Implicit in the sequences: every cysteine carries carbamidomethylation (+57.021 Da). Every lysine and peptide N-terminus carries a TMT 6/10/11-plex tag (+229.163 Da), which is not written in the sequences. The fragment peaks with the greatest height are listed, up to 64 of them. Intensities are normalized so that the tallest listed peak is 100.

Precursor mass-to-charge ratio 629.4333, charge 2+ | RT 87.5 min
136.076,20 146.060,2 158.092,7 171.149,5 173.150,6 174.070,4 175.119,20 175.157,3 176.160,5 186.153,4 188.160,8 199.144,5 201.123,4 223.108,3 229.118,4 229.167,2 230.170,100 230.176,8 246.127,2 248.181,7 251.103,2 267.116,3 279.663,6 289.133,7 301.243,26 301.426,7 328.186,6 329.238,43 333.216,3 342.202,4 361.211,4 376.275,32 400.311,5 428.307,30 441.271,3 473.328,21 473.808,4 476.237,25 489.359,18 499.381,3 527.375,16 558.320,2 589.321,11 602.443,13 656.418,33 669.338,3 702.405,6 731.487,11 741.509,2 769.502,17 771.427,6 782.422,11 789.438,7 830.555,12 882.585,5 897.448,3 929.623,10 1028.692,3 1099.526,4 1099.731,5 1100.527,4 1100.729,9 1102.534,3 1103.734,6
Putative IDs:
1. VVVELLK (tentative, 55%)
2. VVVEIIK (tentative, 45%)
Mass alone cannot separate the I and L versions.
What each peak is for the leading candidate:
| m/z | ion |
|---|---|
| 376.275 | y1 +K |
| 489.359 | y2 +L |
| 602.443 | y3 +L |
| 731.487 | y4 +E |
| 830.555 | y5 +V |
| 929.623 | y6 +V |
| 329.238 | b1 +V |
| 428.307 | b2 +V |
| 527.375 | b3 +V |
| 656.418 | b4 +E |
| 769.502 | b5 +L |
| 882.585 | b6 +L |
| 301.243 | a1 |
| 400.311 | a2 |
| 499.381 | a3 |
| 741.509 | a5 |
| 171.149 | int(VV-CO) |
| 199.144 | int(VV) |
| 201.123 | int(VE-CO) |
| 229.118 | int(VE) |
| 328.186 | int(VVE) |
| 342.202 | int(VEL) |
| 441.271 | int(VVEL) |
| 230.170 | whole tag |

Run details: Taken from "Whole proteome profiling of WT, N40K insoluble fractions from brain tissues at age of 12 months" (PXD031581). The biological material was derived from Mus musculus. Proteolytic enzyme: trypsin. Instrument: Q Exactive HF (fragmentation by HCD).